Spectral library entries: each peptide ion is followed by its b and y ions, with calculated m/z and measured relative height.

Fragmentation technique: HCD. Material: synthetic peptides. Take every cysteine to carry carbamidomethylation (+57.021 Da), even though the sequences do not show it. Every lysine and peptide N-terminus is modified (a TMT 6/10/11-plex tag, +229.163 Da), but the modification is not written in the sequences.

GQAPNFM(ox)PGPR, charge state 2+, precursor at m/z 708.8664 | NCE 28
```
(486.29,999) (b3)
(415.25,669) (b2)
(426.25,529) (y4)
(991.49,410) (b7)
(931.45,380) (y8)
(287.19,290) (b1)
(844.45,200) (b6)
(697.38,190) (b5)
(1002.48,140) (y9)
(175.12,100) (y1)
(272.17,70) (y2)
(573.28,60) (y5)
(720.35,50) (y6)
(1130.54,50) (y10)
(583.34,40) (b4)
```

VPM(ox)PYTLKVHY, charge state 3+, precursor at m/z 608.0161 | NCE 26
```
(752.45,999) (b9²⁺)
(702.92,500) (b8²⁺)
(319.14,450) (y2)
(573.33,370) (b3)
(747.40,230) (y10²⁺)
(989.60,230) (y6)
(329.24,220) (b1)
(775.47,150) (y4)
(418.21,140) (y3)
(888.55,130) (y5)
(625.36,110) (y8²⁺)
(833.44,100) (b5)
(444.78,70) (y5²⁺)
(1249.71,60) (y8)
(495.30,50) (y6²⁺)
(388.24,40) (y4²⁺)
(934.49,40) (b6)
(820.98,20) (b10²⁺)
(1152.66,20) (y7)
(1047.57,10) (b7)
```

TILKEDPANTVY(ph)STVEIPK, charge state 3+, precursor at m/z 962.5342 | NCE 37
```
(579.86,999) (b6²⁺)
(473.33,809) (y2)
(1158.71,140) (b6)
(771.45,130) (b10²⁺)
(720.93,120) (b9²⁺)
(586.41,100) (y3)
(715.46,100) (y4)
(376.28,90) (y1)
(820.98,90) (b11²⁺)
(1002.60,90) (y7)
(663.91,60) (b8²⁺)
(814.52,60) (y5)
(331.22,50) (b1)
(444.30,50) (b2)
(457.83,40) (b4²⁺)
(522.35,40) (b5²⁺)
(942.50,40) (b12²⁺)
(557.39,30) (b3)
(628.39,30) (b7²⁺)
(915.57,30) (y6)
(1245.63,30) (y8)
(914.64,20) (b4)
(1043.69,20) (b5)
(1150.59,20) (b16²⁺)
(1326.80,20) (b8)
(1727.88,20) (y13)
(986.02,10) (b13²⁺)
(1440.85,10) (b9)
```

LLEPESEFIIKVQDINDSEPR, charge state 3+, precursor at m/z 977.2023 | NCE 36
```
(272.17,999) (y2)
(585.38,864) (b3)
(488.25,648) (y4)
(343.25,513) (b1)
(830.40,459) (y7)
(1173.11,459) (y18²⁺)
(456.34,378) (b2)
(1050.60,351) (b14²⁺)
(879.53,297) (b11²⁺)
(1027.55,216) (b7)
(1172.55,216) (y10)
(1174.62,216) (b8)
(1221.68,216) (b17²⁺)
(1073.49,162) (y9)
(175.12,135) (y1)
(1294.18,135) (y20²⁺)
(1329.72,135) (b19²⁺)
(765.41,108) (y11²⁺)
(811.48,108) (b5)
(821.95,108) (y12²⁺)
(929.06,108) (b12²⁺)
(945.43,108) (y8)
(1287.70,108) (b9)
(1529.81,108) (y11)
(717.32,81) (y6)
(952.03,81) (y14²⁺)
(993.09,81) (b13²⁺)
(1060.07,81) (y16²⁺)
(1237.63,81) (y19²⁺)
(1400.79,81) (b10)
(878.49,54) (y13²⁺)
(898.51,54) (b6)
(1164.17,54) (b16²⁺)
(1378.24,54) (b20²⁺)
(1642.90,54) (y12)
(603.27,27) (y5)
(1107.15,27) (b15²⁺)
(1265.20,27) (b18²⁺)
```

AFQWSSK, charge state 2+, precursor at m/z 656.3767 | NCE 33
```
(301.21,999) (b1)
(576.33,619) (b3)
(550.34,609) (y3)
(448.28,559) (b2)
(736.42,460) (y4)
(376.28,350) (y1)
(463.31,320) (y2)
(1011.55,250) (y6)
(762.41,200) (b4)
(864.48,200) (y5)
(849.45,100) (b5)
(936.48,50) (b6)
```

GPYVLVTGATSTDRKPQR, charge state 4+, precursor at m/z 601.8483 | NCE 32
```
(773.93,999) (y12²⁺)
(646.38,739) (b4)
(723.40,529) (y11²⁺)
(759.46,500) (b5)
(823.46,490) (y13²⁺)
(547.31,290) (b3)
(516.29,190) (y12³⁺)
(880.00,180) (y14²⁺)
(549.31,160) (y13³⁺)
(305.20,110) (y5³⁺)
(457.30,110) (y5²⁺)
(587.01,110) (y14³⁺)
(694.89,90) (y10²⁺)
(858.53,90) (b6)
(659.38,80) (y9²⁺)
(175.12,50) (y1)
(744.09,40) (b17³⁺)
(608.85,30) (y8²⁺)
(1491.79,30) (b13)
(287.19,20) (b1)
(400.23,20) (y3)
(482.61,20) (y11³⁺)
(669.05,20) (b15³⁺)
(701.41,20) (b16³⁺)
(706.73,20) (y17³⁺)
(929.54,20) (y15²⁺)
(379.25,10) (y4²⁺)
(565.34,10) (y7²⁺)
(620.03,10) (y15³⁺)
```

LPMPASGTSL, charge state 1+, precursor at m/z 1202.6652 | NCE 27
```
(860.42,999) (y9)
(571.35,599) (b3)
(632.33,589) (y7)
(343.25,430) (b1)
(739.44,200) (b5)
(826.47,150) (b6)
(984.54,140) (b8)
(1071.57,120) (b9)
(883.49,70) (b7)
(440.31,40) (b2)
(763.37,40) (y8)
(464.24,20) (y5)
```

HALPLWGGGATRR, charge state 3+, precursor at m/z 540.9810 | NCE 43
```
(551.35,999) (b3)
(438.27,939) (b2)
(175.12,569) (y1)
(367.23,519) (b1)
(674.37,140) (y7)
(430.73,120) (y8²⁺)
(276.18,110) (b3²⁺)
(535.80,100) (y10²⁺)
(761.49,100) (b5)
(184.12,60) (b1²⁺)
(219.64,60) (b2²⁺)
(648.40,60) (b4)
(860.45,60) (y8)
(337.69,50) (y7²⁺)
(617.35,40) (y6)
(324.71,30) (b4²⁺)
(331.22,30) (y2)
(1070.59,30) (y10)
(280.67,20) (y5²⁺)
(309.18,20) (y6²⁺)
(487.27,20) (y9²⁺)
(502.80,20) (b7²⁺)
(503.30,20) (y4)
(560.33,20) (y5)
(592.34,20) (y11²⁺)
(627.86,20) (y12²⁺)
(252.16,10) (y4²⁺)
(381.25,10) (b5²⁺)
```

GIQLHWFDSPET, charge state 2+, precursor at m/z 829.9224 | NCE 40
```
(528.33,999) (b3)
(641.42,909) (b4)
(400.28,250) (b2)
(778.48,230) (b5)
(346.16,150) (y3)
(287.19,90) (b1)
(482.78,80) (b6²⁺)
(556.32,40) (b7²⁺)
(613.83,40) (b8²⁺)
(120.07,20) (y1)
(249.11,20) (y2)
(433.19,20) (y4)
(964.56,10) (b6)
(1226.65,10) (b8)
```

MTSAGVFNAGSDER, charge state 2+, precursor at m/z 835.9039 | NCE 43
```
(304.16,999) (y2)
(175.12,430) (y1)
(677.35,350) (b5)
(361.21,250) (b1)
(776.42,170) (b6)
(549.29,150) (b3)
(462.26,130) (b2)
(620.33,110) (b4)
(634.28,50) (y6)
(923.49,50) (b7)
(563.24,40) (y5)
(1037.53,40) (b8)
(419.19,30) (y3)
(1051.48,30) (y10)
(1209.55,30) (y12)
(1310.60,30) (y13)
(506.22,20) (y4)
(895.39,20) (y8)
(1122.52,20) (y11)
(1496.69,10) (b13)
```

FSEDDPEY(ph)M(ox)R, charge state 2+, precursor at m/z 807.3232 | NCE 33
```
(823.37,999) (b5)
(791.28,440) (y5)
(708.34,260) (b4)
(377.24,120) (b1)
(175.12,110) (y1)
(593.31,60) (b3)
(1049.46,60) (b7)
(464.27,40) (b2)
(906.31,40) (y6)
(565.18,30) (y3)
(1292.49,20) (b8)
(1237.41,10) (y9)
```

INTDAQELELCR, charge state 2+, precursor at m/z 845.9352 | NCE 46
```
(673.37,999) (b4)
(175.12,579) (y1)
(343.25,360) (b1)
(744.41,340) (b5)
(448.23,300) (y3)
(457.30,260) (b2)
(872.47,260) (b6)
(1018.50,240) (y8)
(1001.51,210) (b7)
(690.36,180) (y5)
(335.15,160) (y2)
(558.34,130) (b3)
(577.28,90) (y4)
(819.40,40) (y6)
(947.46,20) (y7)
(1114.59,20) (b8)
(1133.53,20) (y9)
(1234.57,20) (y10)
(1348.62,20) (y11)
```

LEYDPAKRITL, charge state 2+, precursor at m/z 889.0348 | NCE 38
```
(1027.68,999) (y7)
(750.39,889) (b4)
(514.34,709) (y7²⁺)
(472.30,240) (b2)
(343.25,210) (b1)
(716.42,80) (b8²⁺)
(635.36,50) (b3)
(653.39,50) (y9²⁺)
(1305.77,40) (y9)
(1434.82,40) (y10)
(502.33,30) (y4)
(1142.71,30) (y8)
(823.49,20) (b10²⁺)
```

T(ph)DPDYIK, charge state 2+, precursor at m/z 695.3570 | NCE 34
```
(864.50,999) (y5)
(526.21,569) (b2)
(652.42,569) (y3)
(376.28,509) (y1)
(411.18,220) (b1)
(489.36,170) (y2)
(979.53,150) (y6)
(738.29,100) (b4)
(767.45,40) (y4)
(432.76,30) (y5²⁺)
(901.35,20) (b5)
(1014.44,20) (b6)
```